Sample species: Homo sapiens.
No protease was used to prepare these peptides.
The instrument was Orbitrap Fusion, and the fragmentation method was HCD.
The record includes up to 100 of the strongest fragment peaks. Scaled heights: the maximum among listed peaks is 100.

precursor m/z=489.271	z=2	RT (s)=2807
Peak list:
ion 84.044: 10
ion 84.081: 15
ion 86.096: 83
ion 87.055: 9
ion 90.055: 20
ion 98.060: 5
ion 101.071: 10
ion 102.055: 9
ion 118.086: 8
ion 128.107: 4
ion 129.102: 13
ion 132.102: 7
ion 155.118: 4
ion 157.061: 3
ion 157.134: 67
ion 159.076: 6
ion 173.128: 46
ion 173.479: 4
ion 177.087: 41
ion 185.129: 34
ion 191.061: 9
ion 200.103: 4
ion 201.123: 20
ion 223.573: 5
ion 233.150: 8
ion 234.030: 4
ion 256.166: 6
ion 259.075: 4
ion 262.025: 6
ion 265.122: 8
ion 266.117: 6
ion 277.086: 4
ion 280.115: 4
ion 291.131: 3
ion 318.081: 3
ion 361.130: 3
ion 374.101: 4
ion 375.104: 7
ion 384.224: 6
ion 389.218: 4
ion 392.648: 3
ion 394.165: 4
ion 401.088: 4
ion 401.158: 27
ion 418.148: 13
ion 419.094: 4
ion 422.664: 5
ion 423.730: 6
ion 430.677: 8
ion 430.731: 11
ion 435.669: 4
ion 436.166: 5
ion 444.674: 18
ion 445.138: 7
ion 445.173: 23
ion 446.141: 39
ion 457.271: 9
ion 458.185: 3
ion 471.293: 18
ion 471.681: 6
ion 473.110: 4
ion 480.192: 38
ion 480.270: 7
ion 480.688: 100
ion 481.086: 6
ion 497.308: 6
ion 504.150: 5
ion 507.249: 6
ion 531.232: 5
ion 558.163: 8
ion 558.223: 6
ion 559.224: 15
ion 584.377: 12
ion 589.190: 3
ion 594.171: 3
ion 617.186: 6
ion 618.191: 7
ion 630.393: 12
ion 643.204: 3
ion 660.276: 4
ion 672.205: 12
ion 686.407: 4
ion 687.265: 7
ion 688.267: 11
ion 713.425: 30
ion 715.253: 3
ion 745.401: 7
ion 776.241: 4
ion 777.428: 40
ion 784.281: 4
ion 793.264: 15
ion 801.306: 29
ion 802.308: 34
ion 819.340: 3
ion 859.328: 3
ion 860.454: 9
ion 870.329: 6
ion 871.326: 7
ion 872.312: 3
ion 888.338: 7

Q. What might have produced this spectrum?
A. KATGIIEM(ox)V, 98%

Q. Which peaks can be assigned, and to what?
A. [(84.044, "Imm-E-H2O"), (84.081, "Imm-K-NH3"), (86.096, "Imm-L/I"), (102.055, "Imm-E"), (118.086, "y1"), (201.123, "y2-CH4SO"), (265.122, "y2"), (394.165, "y3"), (430.731, "b8++"), (457.271, "p-CH4SO++"), (471.293, "b5"), (480.270, "p-H2O++"), (507.249, "y4"), (584.377, "b6"), (713.425, "b7"), (860.454, "b8")]

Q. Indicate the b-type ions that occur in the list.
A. b5, b6, b7 and b8.

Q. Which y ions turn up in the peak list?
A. y1, y2, y3 and y4.

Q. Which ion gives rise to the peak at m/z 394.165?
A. Assignment for m/z 394.165: y3, i.e. the last 3 residues (EMV), charge 1+.